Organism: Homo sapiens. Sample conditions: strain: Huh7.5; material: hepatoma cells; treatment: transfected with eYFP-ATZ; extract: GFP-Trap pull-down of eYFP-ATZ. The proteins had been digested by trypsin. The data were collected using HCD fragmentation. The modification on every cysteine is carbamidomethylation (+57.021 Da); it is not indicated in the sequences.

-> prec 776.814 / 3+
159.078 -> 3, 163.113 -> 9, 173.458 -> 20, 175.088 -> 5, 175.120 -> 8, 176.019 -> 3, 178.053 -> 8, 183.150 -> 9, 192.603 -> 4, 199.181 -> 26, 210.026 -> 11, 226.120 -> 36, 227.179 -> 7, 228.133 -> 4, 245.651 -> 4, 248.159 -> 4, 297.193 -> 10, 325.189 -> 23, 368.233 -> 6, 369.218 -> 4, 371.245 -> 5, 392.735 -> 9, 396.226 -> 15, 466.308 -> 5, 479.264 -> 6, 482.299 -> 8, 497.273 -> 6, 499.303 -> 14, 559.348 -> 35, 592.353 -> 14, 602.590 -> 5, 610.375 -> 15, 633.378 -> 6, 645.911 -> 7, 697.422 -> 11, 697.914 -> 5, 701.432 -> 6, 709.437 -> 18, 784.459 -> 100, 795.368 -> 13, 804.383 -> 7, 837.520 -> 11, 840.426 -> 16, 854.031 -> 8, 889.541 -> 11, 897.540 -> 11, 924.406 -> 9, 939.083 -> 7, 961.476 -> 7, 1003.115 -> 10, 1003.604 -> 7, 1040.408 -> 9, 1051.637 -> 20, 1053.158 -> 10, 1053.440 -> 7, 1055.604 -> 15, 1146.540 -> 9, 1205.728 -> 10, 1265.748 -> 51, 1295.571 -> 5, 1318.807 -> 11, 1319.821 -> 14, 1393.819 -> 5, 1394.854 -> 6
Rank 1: LLPGAVATIVKPLSAIPQPTITK
How sure: 99%
PTMs: none
Molecular formula: C109H190N26O29
Monoisotopic mass: 2327.4192 Da
Share of listed intensity explained: 55%
Bonds covered: 12 of 22
Taxon: Homo sapiens
Observed mass: 2327.420 Da
Order not fixed by the main ion series: G4-A5, T8-V10, P12-L13, S14-A15, P17-Q18, P19-I21, T22-K23
Peak assignments:
159.078 -> 3 int SA, 163.113 -> 9 none, 173.458 -> 20 none, 175.088 -> 5 none, 175.120 -> 8 none, 176.019 -> 3 none, 178.053 -> 8 none, 183.150 -> 9 none, 192.603 -> 4 none, 199.181 -> 26 a2, 210.026 -> 11 none, 226.120 -> 36 int PQ, 227.179 -> 7 b2, 228.133 -> 4 int GAV, 245.651 -> 4 none, 248.159 -> 4 y2, 297.193 -> 10 none, 325.189 -> 23 int PGAV, 368.233 -> 6 none, 369.218 -> 4 none, 371.245 -> 5 none, 392.735 -> 9 y7^2, 396.226 -> 15 int PGAVA, 466.308 -> 5 none, 479.264 -> 6 none, 482.299 -> 8 int PLSAI, 497.273 -> 6 int PGAVAT, 499.303 -> 14 none, 559.348 -> 35 y5, 592.353 -> 14 none, 602.590 -> 5 none, 610.375 -> 15 none, 633.378 -> 6 y12^2, 645.911 -> 7 none, 697.422 -> 11 y13^2, 697.914 -> 5 none, 701.432 -> 6 none, 709.437 -> 18 none, 784.459 -> 100 y7, 795.368 -> 13 none, 804.383 -> 7 none, 837.520 -> 11 none, 840.426 -> 16 none, 854.031 -> 8 y16^2, 889.541 -> 11 y17^2, 897.540 -> 11 y8, 924.406 -> 9 none, 939.083 -> 7 y18^2, 961.476 -> 7 none, 1003.115 -> 10 y20^2, 1003.604 -> 7 none, 1040.408 -> 9 none, 1051.637 -> 20 y21^2, 1053.158 -> 10 none, 1053.440 -> 7 none, 1055.604 -> 15 y10, 1146.540 -> 9 none, 1205.728 -> 10 none, 1265.748 -> 51 y12, 1295.571 -> 5 none, 1318.807 -> 11 none, 1319.821 -> 14 none, 1393.819 -> 5 y13, 1394.854 -> 6 none